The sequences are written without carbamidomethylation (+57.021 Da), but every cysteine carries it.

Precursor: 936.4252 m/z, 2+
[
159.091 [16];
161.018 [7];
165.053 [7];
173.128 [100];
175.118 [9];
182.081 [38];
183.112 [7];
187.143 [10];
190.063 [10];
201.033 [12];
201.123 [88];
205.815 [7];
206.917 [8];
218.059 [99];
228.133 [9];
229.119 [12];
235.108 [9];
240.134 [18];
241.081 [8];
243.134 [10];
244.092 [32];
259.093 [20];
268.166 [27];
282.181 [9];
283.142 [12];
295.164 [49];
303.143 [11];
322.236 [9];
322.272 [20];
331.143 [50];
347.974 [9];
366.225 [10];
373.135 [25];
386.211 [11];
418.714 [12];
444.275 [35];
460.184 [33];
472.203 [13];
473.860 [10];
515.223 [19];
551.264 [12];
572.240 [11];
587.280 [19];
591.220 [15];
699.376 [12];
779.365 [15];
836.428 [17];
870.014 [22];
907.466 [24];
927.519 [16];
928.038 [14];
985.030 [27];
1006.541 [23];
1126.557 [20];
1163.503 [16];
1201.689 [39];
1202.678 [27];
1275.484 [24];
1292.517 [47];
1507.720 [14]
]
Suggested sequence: GCIEMDTLNEEVVSLY - fairly confident, 90%
Elemental formula: C79H126N18O30S2; Calculated monoisotopic mass: 1870.8329 Da; Mass error: +1.6 ppm; Matched intensity: 31%; From protein: Laminin subunit alpha-5 (LAMA5, O15230); Species: Homo sapiens
Ion assignments:
182.081: y1
190.063: a2
218.059: b2
295.164: y2
303.143: a3
331.143: b3
373.135: int NEE
460.184: b4
472.203: int NEEV
591.220: b5
1275.484: b11-NH3
1292.517: b11

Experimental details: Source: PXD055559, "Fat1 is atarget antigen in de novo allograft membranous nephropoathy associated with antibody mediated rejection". Taxonomy: Homo sapiens. Sample conditions: material: kidney allograft glomeruli (laser-microdissected, FFPE). The protein sample was treated with trypsin for digestion. The measurements were made on Q Exactive.